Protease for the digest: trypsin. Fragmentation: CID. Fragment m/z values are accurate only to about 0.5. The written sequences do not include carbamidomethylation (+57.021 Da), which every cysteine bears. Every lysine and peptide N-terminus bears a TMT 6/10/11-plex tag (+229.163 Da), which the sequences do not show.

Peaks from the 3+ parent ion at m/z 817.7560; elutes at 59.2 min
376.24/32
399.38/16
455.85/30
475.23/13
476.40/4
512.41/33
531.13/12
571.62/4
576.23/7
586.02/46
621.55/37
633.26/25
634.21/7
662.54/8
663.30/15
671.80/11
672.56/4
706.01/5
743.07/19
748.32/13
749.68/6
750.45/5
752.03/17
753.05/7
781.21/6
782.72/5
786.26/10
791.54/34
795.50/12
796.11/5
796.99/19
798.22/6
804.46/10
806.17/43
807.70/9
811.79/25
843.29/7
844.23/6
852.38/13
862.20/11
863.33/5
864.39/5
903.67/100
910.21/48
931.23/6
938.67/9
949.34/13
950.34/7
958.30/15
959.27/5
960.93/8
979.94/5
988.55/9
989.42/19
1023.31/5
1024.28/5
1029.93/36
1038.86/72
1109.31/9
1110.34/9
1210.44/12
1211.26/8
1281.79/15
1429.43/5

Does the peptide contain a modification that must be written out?
Negative.

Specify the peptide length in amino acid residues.
It has 18 residues.

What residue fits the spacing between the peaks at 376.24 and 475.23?
Observed 98.99, residue mass 99.07, matched to valine (V).

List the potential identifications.
#1 VSDEHLLFATCSNDGTVK [99%]

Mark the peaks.
1038.86 → b17(2+)
910.21 → b14(2+) or b6
586.02 → b8(2+)
621.55 → b9(2+)
1029.93 → b17-17(2+) or b17-18(2+)
512.41 → b7(2+)
376.24 → y1
455.85 → b6(2+)
811.79 → prec-18(3+)
633.26 → y4
989.42 → b16(2+)
752.03 → b11(2+)
399.38 → b5(2+)
949.34 → y7
748.32 → y5
475.23 → y2
852.38 → b13(2+)
795.50 → b12(2+)
531.13 → b3
1210.44 → y9
671.80 → b10(2+)
862.20 → y6
786.26 → b12-18(2+)
1109.31 → y8
938.67 → b15(2+)
960.93 → y15(2+)
1211.26 → y9 13C
576.23 → y3
634.21 → y4 13C
843.29 → b13-18(2+)
950.34 → y7 13C
1023.31 → b7
979.94 → b16-18(2+)
863.33 → y6 13C
476.40 → y2 13C

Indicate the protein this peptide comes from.
Phosphoinositide 3-kinase regulatory subunit 4 (Pik3r4, Q8VD65), residues 1001 to 1018.